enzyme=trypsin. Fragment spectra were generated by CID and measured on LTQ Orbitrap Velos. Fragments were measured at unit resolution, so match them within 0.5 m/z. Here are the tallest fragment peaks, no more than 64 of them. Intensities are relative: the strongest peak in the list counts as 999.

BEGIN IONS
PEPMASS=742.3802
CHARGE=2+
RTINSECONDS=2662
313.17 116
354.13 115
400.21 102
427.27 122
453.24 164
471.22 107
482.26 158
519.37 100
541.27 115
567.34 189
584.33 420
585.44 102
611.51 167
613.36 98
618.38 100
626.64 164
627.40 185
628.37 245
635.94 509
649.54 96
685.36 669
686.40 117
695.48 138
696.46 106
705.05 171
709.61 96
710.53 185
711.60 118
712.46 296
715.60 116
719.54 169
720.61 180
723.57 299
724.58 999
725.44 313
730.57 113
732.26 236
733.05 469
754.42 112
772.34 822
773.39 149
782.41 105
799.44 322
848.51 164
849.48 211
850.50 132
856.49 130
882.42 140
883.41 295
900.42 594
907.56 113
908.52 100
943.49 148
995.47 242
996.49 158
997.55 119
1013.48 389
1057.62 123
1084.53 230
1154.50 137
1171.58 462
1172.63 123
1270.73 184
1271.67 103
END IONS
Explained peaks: 427.27 [y4] | 541.27 [y5 +N] | 628.37 [y6 +S] | 685.36 [y7 +G] | 772.34 [y8 +S] | 900.42 [y9 +Q] | 1013.48 [y10 +L] | 1084.53 [y11 +A] | 1171.58 [y12 +S] | 1270.73 [y13 +V] | 635.94 [y13++] | 313.17 [b3 +NVV] | 400.21 [b4 +S] | 471.22 [b5 +A] | 584.33 [b6 +L] | 712.46 [b7 +Q] | 799.44 [b8 +S] | 856.49 [b9 +G] | 943.49 [b10 +S] | 1057.62 [b11 +N] | 882.42 [y9-H2O] | 883.41 [y9-NH3] | 995.47 [y10-H2O] | 453.24 [b5-H2O] | 567.34 [b6-NH3] | 695.48 [b7-NH3] | 782.41 [b8-NH3] | 733.05 [parent-H2O++] | 585.44 [b6 13C] | 686.40 [y7 13C] | 773.39 [y8 13C] | 1172.63 [y12 13C]
Match: NVVSALQSGSNTIHG 99%
Modified residues: none | Mass error: +2.1 ppm | Cleavages seen: 10 of 14 | Precursor neutral mass: 1482.746 Da | Residues the ladder does not order: N1-V2, T12-G15